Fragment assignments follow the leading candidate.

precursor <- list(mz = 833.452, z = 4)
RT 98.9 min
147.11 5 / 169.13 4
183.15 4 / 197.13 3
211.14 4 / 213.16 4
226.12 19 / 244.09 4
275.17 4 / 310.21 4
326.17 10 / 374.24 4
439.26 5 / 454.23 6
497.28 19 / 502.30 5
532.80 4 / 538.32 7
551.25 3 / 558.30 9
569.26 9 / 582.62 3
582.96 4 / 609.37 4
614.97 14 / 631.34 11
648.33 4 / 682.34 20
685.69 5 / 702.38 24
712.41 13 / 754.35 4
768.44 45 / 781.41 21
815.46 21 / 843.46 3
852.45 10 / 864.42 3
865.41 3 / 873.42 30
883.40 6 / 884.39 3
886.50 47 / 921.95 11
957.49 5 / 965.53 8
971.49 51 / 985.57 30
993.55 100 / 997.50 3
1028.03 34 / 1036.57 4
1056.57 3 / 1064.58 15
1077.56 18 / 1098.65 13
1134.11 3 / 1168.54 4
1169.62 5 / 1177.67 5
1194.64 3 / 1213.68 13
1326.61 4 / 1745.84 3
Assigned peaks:
y5: 558.30
y7 +PL: 768.44
y9 +PQ: 993.55
y9++: 497.28
y10 +A: 1064.58
y10++: 532.80
y11 +L: 1177.67
b16: 1745.84
b16++: 873.42
b16+++: 582.62
b17++ +P: 921.95
b17+++: 614.97
b18++ +V: 971.49
b19++ +L: 1028.03
b19+++: 685.69
b20++ +V: 1077.56
b21++ +L: 1134.11
b22++ +A: 1169.62
int(PV-CO): 169.13
int(PL-CO): 183.15
int(PV): 197.13
int(PL): 211.14
int(VL): 213.16
int(PQ): 226.12
int(PVL): 310.21
b16+++ isotope: 582.96
Candidate: WLEGQHLLHGLMASGDPVLVLAPQPLPQASR [high, 90%]
PTMs: none
Molecular formula: C151H240N42O41S
Matched intensity: 54%
Cleavages seen: 9 of 30
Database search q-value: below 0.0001
Source protein: Insulin-like 3 (INSL3, O77801)
Position in protein: 70-100
Protein's organism: Bos taurus
Observed mass: 3329.779 Da

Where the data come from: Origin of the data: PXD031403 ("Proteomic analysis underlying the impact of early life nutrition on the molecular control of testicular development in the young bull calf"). The sample is from Bos taurus. The proteins had been digested by trypsin. Recorded with HCD fragmentation (instrument: Q Exactive).